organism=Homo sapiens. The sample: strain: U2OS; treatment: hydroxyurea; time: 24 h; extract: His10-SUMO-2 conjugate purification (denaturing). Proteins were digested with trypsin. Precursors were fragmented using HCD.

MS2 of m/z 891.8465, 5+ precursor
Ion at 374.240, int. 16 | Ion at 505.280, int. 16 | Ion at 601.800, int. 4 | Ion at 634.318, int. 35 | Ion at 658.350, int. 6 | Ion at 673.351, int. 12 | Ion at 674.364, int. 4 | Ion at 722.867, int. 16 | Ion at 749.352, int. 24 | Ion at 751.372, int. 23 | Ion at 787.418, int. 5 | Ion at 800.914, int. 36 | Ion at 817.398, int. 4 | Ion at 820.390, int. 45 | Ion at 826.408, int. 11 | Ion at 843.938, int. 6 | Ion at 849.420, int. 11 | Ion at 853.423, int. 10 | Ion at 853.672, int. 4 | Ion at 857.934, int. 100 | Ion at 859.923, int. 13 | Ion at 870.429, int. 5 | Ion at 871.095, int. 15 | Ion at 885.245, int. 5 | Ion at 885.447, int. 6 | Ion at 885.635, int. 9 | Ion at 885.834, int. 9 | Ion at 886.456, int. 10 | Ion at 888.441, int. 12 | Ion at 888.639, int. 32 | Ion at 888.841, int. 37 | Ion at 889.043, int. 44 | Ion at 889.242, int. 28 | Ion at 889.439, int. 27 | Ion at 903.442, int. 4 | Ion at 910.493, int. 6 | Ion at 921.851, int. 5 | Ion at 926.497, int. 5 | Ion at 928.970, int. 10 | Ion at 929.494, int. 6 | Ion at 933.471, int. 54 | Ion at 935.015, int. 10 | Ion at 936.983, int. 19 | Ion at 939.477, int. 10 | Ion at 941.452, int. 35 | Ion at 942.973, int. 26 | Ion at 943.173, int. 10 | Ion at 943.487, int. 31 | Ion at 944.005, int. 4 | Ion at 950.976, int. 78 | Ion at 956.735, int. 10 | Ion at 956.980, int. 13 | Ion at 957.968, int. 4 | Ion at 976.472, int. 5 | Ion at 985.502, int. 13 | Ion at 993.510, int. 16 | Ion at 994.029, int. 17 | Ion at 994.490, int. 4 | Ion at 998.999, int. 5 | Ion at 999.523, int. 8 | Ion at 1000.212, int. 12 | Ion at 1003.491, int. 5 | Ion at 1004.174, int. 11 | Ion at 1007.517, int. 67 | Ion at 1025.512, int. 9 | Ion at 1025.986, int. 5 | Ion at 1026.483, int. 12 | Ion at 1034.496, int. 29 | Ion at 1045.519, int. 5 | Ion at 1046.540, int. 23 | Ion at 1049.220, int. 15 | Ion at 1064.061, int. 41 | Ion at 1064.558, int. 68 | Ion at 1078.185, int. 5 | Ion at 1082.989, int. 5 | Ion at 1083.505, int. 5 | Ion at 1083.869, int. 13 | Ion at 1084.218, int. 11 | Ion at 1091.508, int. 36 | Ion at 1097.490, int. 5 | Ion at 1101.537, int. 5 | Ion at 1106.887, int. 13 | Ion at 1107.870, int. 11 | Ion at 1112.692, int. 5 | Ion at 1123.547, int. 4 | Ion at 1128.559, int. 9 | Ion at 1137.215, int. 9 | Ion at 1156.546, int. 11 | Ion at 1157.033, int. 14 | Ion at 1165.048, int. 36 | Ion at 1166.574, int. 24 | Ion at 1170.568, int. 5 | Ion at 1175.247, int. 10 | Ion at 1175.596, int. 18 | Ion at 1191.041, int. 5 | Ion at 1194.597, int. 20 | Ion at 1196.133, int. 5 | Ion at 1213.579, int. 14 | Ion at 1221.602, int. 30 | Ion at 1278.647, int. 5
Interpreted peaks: 374.240 -> y_4; 505.280 -> y_5 +M; 634.318 -> y_6 +E; 749.352 -> y_7 +D; 820.390 -> y_8 +A; 933.471 -> y_9 +L; 1046.540 -> y_10 +I; 859.923 -> y_15++; 941.452 -> y_16++ +Y; 1034.496 -> y_17++ +W; 1091.508 -> y_18++ +N; 1165.048 -> y_19++ +F; 1221.602 -> y_20++ +L; 985.502 -> y_24+++; 601.800 -> b_9++; 658.350 -> b_10++ +L; 722.867 -> b_11++ +E; 751.372 -> b_12++ +G; 800.914 -> b_13++ +V; 857.934 -> b_14++ +N; 950.976 -> b_15++ +W; 1007.517 -> b_16++ +L; 1064.061 -> b_17++ +L; 1194.597 -> b_19++ +FN; 1083.869 -> b_25+++; 1137.215 -> b_26+++ +C(+57.02); 1025.986 -> y_17-NH3++; 1082.989 -> y_18-NH3++; 1156.546 -> y_19-NH3++; 849.420 -> b_14-NH3++; 998.999 -> b_16-NH3++; 1278.647 -> b_20-H2O++; 888.441 -> parent-NH3^5; 888.639 -> parent-NH3^5 13C; 888.841 -> parent-NH3^5 13C2; 889.043 -> parent-NH3^5 13C3; 1026.483 -> y_17-NH3++ 13C; 1064.558 -> b_17++ 13C
Matches:
#1 NRNQLREYQLEGVNWLLFNWYNRQNC(+57.02)ILADEMGLGK, probability 99%
Mods: carbamidomethylation on C26 | Molecular formula: C197H300N58O57S2 | Calculated monoisotopic mass: 4454.1801 Da | Precursor error: +3.6 ppm | Share of listed intensity explained: 63% | Backbone bonds with an ion: 21 of 35 | Protein: Chromodomain-helicase-DNA-binding protein 8 (CHD8, Q9HCK8) | Location: 807-842 | Measured neutral mass: 4454.196 Da | Stretches of unproven order: N1-Q9, N22-N25, G33-K36